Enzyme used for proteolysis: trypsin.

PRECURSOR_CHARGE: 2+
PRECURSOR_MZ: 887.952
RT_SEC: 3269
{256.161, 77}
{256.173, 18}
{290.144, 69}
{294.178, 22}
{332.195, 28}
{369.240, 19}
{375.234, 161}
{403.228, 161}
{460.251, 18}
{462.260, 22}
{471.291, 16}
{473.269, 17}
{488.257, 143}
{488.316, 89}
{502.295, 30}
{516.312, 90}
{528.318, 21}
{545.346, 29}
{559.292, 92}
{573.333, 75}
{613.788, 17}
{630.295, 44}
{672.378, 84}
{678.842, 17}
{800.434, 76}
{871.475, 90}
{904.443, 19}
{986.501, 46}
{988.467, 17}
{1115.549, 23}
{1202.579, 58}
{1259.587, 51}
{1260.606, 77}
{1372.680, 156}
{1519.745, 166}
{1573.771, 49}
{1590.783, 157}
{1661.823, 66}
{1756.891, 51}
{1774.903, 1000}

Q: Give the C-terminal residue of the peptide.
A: Residue: lysine (K).

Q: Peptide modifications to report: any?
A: Yep: carbamidomethylation on H14.

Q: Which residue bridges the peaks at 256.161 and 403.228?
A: gap=147.067; residue=phenylalanine (F); residue mass=147.068

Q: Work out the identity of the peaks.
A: 256.161 = b3, 294.178 = y2, 332.195 = internal-AFL, 375.234 = a4, 403.228 = b4, 488.257 = y3, 488.316 = a5, 516.312 = b5, 559.292 = y4, 573.333 = b6, 630.295 = y11²⁺, 672.378 = y5, 800.434 = y6, 871.475 = y7, 904.443 = b9, 986.501 = y8, 1115.549 = y9, 1202.579 = y10, 1259.587 = y11, 1372.680 = y12, 1519.745 = y13, 1573.771 = y14-NH3, 1590.783 = y14, 1661.823 = y15, 1774.903 = precursor

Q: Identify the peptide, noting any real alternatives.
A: LAAFLGSEDAQLAH[Carbamidomethyl]FK (confidence 90%)

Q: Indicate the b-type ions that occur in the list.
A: b3, b4, b5, b6 and b9.